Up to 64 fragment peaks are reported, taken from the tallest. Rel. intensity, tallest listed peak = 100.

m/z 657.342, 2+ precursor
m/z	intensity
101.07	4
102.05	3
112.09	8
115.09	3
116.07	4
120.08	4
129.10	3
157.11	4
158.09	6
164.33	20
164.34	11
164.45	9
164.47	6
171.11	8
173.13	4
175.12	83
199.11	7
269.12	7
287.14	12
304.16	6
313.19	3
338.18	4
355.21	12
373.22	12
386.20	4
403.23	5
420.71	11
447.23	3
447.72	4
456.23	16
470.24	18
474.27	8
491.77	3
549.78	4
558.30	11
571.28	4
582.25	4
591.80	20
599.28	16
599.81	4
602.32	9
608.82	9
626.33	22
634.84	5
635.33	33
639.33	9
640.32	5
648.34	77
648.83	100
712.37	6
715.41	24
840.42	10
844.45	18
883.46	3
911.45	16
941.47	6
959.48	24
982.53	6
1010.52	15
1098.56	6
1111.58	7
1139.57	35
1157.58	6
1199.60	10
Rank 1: PTRDEIQAVER
Confidence in the match: 0.99
Alternatives: -
PTMs: none; Monoisotopic mass: 1312.6735 Da; Intensity explained: 77%; From protein: Cytoplasmic aconitate hydratase (ACO1, Q0VCU1); Organism: Bos taurus; Neutral mass: 1312.669 Da; Peptide ends: one end was not made by the enzyme
Peaks accounted for:
m/z 648.83: precursor-NH3++
m/z 175.12: y1
m/z 648.34: precursor-H2O++
m/z 1139.57: b10
m/z 959.48: y8
m/z 715.41: y6
m/z 844.45: y7
m/z 470.24: b4
m/z 456.23: b8++
m/z 599.28: b5
m/z 911.45: b8
m/z 1010.52: b9
m/z 287.14: y2-NH3
m/z 355.21: b3
m/z 420.71: b7++
m/z 558.30: y9++
m/z 840.42: b7
m/z 1199.60: y10-NH3
m/z 602.32: y5
m/z 608.82: y10++
m/z 474.27: y4
m/z 171.11: a2
m/z 112.09: Imm-R-NH3
m/z 199.11: b2
m/z 712.37: b6
m/z 941.47: y8-H2O
m/z 158.09: y1-NH3
m/z 304.16: y2
m/z 982.53: a9
m/z 1098.56: y9-NH3
m/z 403.23: y3
m/z 599.81: y10-H2O++
m/z 549.78: y9-NH3++
m/z 338.18: b3-NH3
m/z 447.72: b8-NH3++
m/z 157.11: y1-H2O
m/z 571.28: a5
m/z 386.20: y3-NH3
m/z 101.07: Imm-Q
m/z 582.25: b5-NH3
m/z 313.19: internal-IQA
m/z 102.05: Imm-E
m/z 883.46: a8
m/z 447.23: b8-H2O++

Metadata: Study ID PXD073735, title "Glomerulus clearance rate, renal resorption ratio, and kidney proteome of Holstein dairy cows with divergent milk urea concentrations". The material is from Bos taurus. The sample: strain: German Holstein; material: kidney cortex and medulla; medium: total mixed ration, 15% crude protein. Peptides were generated by digestion with trypsin. For these measurements the instrument was Q Exactive HF.